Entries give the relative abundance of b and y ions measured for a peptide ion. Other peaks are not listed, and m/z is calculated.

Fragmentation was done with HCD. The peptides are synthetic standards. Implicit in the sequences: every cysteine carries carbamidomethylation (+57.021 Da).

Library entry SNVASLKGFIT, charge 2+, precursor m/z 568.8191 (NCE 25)
#1 1017.573 | 360 = b10
#2 935.556 | 330 = y9
#3 904.489 | 620 = b9
#4 836.488 | 1000 = y8
#5 765.451 | 570 = y7
#6 757.420 | 30 = b8
#7 700.399 | 20 = b7
#8 678.419 | 140 = y6
#9 572.304 | 50 = b6
#10 565.334 | 100 = y5
#11 509.290 | 50 = b10^2+
#12 468.282 | 30 = y9^2+
#13 459.220 | 40 = b5
#14 452.748 | 70 = b9^2+
#15 437.239 | 10 = y4
#16 372.188 | 170 = b4
#17 301.151 | 540 = b3
#18 233.150 | 130 = y2
#19 202.082 | 950 = b2
#20 120.066 | 350 = y1

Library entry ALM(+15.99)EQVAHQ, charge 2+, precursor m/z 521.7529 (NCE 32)
#1 896.429 | 80 = b8
#2 858.377 | 890 = y7
#3 711.342 | 1000 = y6
#4 582.299 | 370 = y5
#5 486.234 | 140 = y8^2+
#6 454.241 | 610 = y4
#7 429.692 | 430 = y7^2+
#8 355.172 | 540 = y3
#9 332.164 | 250 = b3
#10 284.135 | 720 = y2
#11 185.128 | 560 = b2
#12 147.076 | 300 = y1

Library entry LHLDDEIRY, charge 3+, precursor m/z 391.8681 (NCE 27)
#1 723.331 | 200 = b6
#2 695.336 | 70 = y5
#3 594.288 | 460 = b5
#4 580.309 | 150 = y4
#5 530.757 | 10 = y8^2+
#6 496.762 | 20 = b8^2+
#7 479.261 | 240 = b4
#8 451.266 | 1000 = y3
#9 364.234 | 190 = b3
#10 348.172 | 30 = y5^2+
#11 338.182 | 970 = y2
#12 297.648 | 20 = b5^2+
#13 251.150 | 560 = b2
#14 240.134 | 40 = b4^2+
#15 226.137 | 40 = y3^2+
#16 182.081 | 110 = y1

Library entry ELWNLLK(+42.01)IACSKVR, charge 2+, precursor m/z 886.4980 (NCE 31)
#1 1529.862 | 80 = y12
#2 1343.783 | 410 = y11
#3 1229.740 | 300 = y10
#4 1116.656 | 900 = y9
#5 1003.572 | 1000 = y8
#6 939.530 | 80 = b7
#7 833.466 | 740 = y7
#8 821.977 | 30 = y13^2+
#9 769.424 | 80 = b6
#10 765.435 | 270 = y12^2+
#11 720.382 | 660 = y6
#12 672.395 | 150 = y11^2+
#13 656.340 | 220 = b5
#14 649.345 | 230 = y5
#15 615.374 | 80 = y10^2+
#16 558.832 | 30 = y9^2+
#17 543.256 | 140 = b4
#18 502.289 | 20 = y8^2+
#19 489.314 | 70 = y4
#20 470.269 | 30 = b7^2+
#21 429.213 | 90 = b3
#22 274.187 | 90 = y2
#23 243.134 | 20 = b2
#24 175.119 | 130 = y1

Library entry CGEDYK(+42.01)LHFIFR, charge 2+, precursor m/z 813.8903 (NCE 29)
#1 1305.593 | 90 = b10
#2 1280.679 | 250 = y9
#3 1192.509 | 110 = b9
#4 1165.652 | 250 = y8
#5 1045.441 | 220 = b8
#6 1002.588 | 420 = y7
#7 908.382 | 100 = b7
#8 832.483 | 780 = y6
#9 795.298 | 160 = b6
#10 733.875 | 130 = y11^2+
#11 719.399 | 1000 = y5
#12 705.364 | 100 = y10^2+
#13 640.843 | 140 = y9^2+
#14 625.192 | 90 = b5
#15 583.329 | 430 = y8^2+
#16 582.340 | 720 = y4
#17 501.798 | 90 = y7^2+
#18 462.129 | 370 = b4
#19 435.271 | 380 = y3
#20 347.102 | 270 = b3
#21 322.187 | 330 = y2
#22 218.059 | 260 = b2
#23 175.119 | 280 = y1

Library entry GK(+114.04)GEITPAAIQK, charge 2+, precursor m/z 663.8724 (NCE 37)
#1 1027.578 | 510 = y10
#2 970.557 | 110 = y9
#3 939.489 | 70 = b9
#4 868.452 | 20 = b8
#5 841.514 | 180 = y8
#6 728.430 | 380 = y7
#7 700.362 | 70 = b6
#8 635.362 | 20 = y11^2+
#9 627.382 | 1000 = y6
#10 530.330 | 70 = y5
#11 514.293 | 50 = y10^2+
#12 486.231 | 100 = b4
#13 470.248 | 20 = b9^2+
#14 459.293 | 300 = y4
#15 388.255 | 290 = y3
#16 357.188 | 80 = b3
#17 300.167 | 320 = b2
#18 275.171 | 300 = y2
#19 147.113 | 160 = y1

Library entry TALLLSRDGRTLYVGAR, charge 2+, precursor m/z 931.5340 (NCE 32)
#1 1107.591 | 167 = y10
#2 992.564 | 583 = y9
#3 870.504 | 1000 = b8
#4 845.492 | 417 = y15^2+
#5 844.478 | 1000 = b16^2+
#6 780.449 | 83 = b14^2+
#7 779.441 | 167 = y7
#8 755.477 | 250 = b7
#9 565.309 | 83 = y5
#10 496.785 | 167 = y9^2+
#11 402.246 | 83 = y4
#12 399.260 | 167 = b4
#13 303.178 | 167 = y3
#14 286.176 | 333 = b3
#15 175.119 | 583 = y1
#16 173.092 | 167 = b2

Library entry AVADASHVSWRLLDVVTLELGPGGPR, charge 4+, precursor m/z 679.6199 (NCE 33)
#1 1406.754 | 30 = b13
#2 1032.050 | 220 = b19^2+
#3 996.547 | 70 = y10
#4 967.528 | 70 = b18^2+
#5 910.986 | 300 = b17^2+
#6 895.500 | 60 = y9
#7 860.462 | 450 = b16^2+
#8 838.405 | 20 = b9
#9 810.928 | 510 = b15^2+
#10 796.429 | 20 = b23^3+
#11 782.416 | 310 = y8
#12 761.394 | 560 = b14^2+
#13 751.373 | 100 = b8
#14 703.881 | 80 = b13^2+
#15 653.373 | 460 = y7
#16 652.305 | 60 = b7
#17 647.339 | 30 = b12^2+
#18 590.797 | 30 = b11^2+
#19 540.289 | 1000 = y6
#20 483.267 | 720 = y5
#21 386.215 | 170 = y4
#22 357.177 | 30 = b4
#23 329.193 | 60 = y3
#24 272.172 | 30 = y2
#25 270.648 | 80 = y6^2+
#26 242.137 | 320 = y5^2+
#27 175.119 | 60 = y1
#28 171.113 | 110 = b2

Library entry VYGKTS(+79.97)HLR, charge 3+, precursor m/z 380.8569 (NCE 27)
#1 693.308 | 100 = y5
#2 592.260 | 120 = y4
#3 521.247 | 890 = y8^2+
#4 439.716 | 1000 = y7^2+
#5 425.262 | 220 = y3
#6 411.205 | 110 = y6^2+
#7 288.203 | 140 = y2
#8 263.139 | 60 = b2
#9 175.119 | 710 = y1

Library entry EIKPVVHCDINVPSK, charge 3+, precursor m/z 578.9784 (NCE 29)
#1 1069.510 | 83 = y9
#2 932.451 | 217 = y8
#3 772.420 | 117 = y7
#4 746.901 | 283 = y13^2+
#5 702.869 | 67 = b12^2+
#6 682.853 | 1000 = y12^2+
#7 666.419 | 17 = b6
#8 657.393 | 83 = y6
#9 653.335 | 100 = b11^2+
#10 634.327 | 33 = y11^2+
#11 596.313 | 33 = b10^2+
#12 584.793 | 100 = y10^2+
#13 544.309 | 50 = y5
#14 535.258 | 233 = y9^2+
#15 482.258 | 17 = b8^2+
#16 466.729 | 50 = y8^2+
#17 430.266 | 50 = y4
#18 402.242 | 17 = b7^2+
#19 331.198 | 583 = y3
#20 243.134 | 33 = b2
#21 234.145 | 150 = y2
#22 147.113 | 200 = y1

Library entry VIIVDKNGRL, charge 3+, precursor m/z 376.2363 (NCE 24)
#1 801.458 | 70 = y7
#2 702.389 | 150 = y6
#3 587.362 | 40 = y5
#4 514.317 | 280 = y9^2+
#5 459.267 | 60 = y4
#6 457.775 | 1000 = y8^2+
#7 401.233 | 250 = y7^2+
#8 351.698 | 80 = y6^2+
#9 345.224 | 10 = y3
#10 294.185 | 20 = y5^2+
#11 213.160 | 150 = b2
#12 132.102 | 10 = y1

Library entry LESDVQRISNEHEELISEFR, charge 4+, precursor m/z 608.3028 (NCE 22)
#1 890.429 | 26 = b15^2+
#2 773.040 | 295 = y19^3+
#3 730.026 | 1000 = y18^3+
#4 701.015 | 38 = y17^3+
#5 662.673 | 38 = y16^3+
#6 651.346 | 13 = y5
#7 538.262 | 26 = y4
#8 322.187 | 26 = y2
#9 243.134 | 205 = b2